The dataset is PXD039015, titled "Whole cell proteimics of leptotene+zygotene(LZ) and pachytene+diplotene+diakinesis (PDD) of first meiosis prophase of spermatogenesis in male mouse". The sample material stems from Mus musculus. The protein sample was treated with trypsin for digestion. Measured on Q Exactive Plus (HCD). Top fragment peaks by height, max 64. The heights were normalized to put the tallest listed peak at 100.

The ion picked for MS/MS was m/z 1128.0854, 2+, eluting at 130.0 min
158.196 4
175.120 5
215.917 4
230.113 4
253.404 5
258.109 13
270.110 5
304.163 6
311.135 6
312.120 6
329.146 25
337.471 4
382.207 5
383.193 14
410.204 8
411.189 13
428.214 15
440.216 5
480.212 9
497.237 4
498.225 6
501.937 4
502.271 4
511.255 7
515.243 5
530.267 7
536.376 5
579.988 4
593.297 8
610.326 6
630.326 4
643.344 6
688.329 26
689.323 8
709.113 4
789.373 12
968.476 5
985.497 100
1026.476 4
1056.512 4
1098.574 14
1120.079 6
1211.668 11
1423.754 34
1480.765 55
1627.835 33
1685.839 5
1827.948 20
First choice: QEAVSLFGPDLIPVTPASEER
Probability: 99%
Molecular formula: C100H159N25O34
Mass error: +3.6 ppm
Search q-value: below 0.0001
Protein match: HSPB1-associated protein 1 (Hspbap1, Q8BK58)
Residues: 378-398
Precursor neutral mass: 2254.156 Da
Residues whose order the peaks leave open: Q1-E2, P9-D10, P13-V14, P16-E19
Assigned peaks:
175.120	y1 +R
304.163	y2 +E
688.329	y6
789.373	y7 +T
985.497	y9 +PV
1098.574	y10 +I
1211.668	y11 +L
1423.754	y13 +PD
1480.765	y14 +G
1627.835	y15 +F
1827.948	y17 +SL
258.109	b2 +QE
329.146	b3 +A
428.214	b4 +V
515.243	b5 +S
968.476	y9-NH3
311.135	b3-H2O
312.120	b3-NH3
410.204	b4-H2O
411.189	b4-NH3
497.237	b5-H2O
498.225	b5-NH3
610.326	b6-H2O
230.113	a2
270.110	internal GPD
383.193	internal GPDL